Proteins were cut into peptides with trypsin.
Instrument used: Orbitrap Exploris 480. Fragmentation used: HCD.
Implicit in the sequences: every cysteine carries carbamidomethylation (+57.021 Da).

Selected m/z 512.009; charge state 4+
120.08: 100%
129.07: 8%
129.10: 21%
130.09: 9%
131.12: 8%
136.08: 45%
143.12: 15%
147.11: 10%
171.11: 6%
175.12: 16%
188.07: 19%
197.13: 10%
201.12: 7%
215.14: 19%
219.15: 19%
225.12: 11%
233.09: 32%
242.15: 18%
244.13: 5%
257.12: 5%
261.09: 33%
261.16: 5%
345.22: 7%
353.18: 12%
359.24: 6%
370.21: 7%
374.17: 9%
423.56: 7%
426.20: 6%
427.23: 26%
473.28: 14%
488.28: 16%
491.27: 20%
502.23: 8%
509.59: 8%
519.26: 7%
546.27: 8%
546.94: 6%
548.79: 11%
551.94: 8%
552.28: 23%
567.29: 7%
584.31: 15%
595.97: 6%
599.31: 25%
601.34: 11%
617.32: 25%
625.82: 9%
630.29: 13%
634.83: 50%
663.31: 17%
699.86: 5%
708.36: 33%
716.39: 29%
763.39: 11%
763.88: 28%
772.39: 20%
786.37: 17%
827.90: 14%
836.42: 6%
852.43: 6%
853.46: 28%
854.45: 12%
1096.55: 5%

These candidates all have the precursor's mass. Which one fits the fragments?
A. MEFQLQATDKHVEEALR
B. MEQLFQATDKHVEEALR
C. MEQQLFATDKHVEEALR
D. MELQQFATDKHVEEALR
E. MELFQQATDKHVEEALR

The answer is D. The counts of b and y ions that match are 13 for A, 15 for B, 15 for C, 19 for D and 15 for E.

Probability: 0.99
Matched peaks: immonium F 120.08; y(1)+ 175.12; a(2)+ 233.09; internal-LQ 242.15; internal-DK 244.13; internal-QQ 257.12; b(2)+ 261.09; y(3)+ 359.24; internal-LQQ 370.21; b(3)+ 374.17; y(11)+++ 423.56; y(7)++ 427.23; y(4)+ 488.28; y(8)++ 491.27; b(4)+ 502.23; y(9)++ 548.79; y(10)++ 599.31; y(5)+ 617.32; y(11)-H2O++ 625.82; b(5)+ 630.29; y(11)++ 634.83; y(12)-NH3++ 699.86; y(12)++ 708.36; y(6)+ 716.39; y(13)-H2O++ 763.39; y(13)-NH3++ 763.88; y(13)++ 772.39; y(14)-NH3++ 827.90; y(14)++ 836.42; y(7)+ 853.46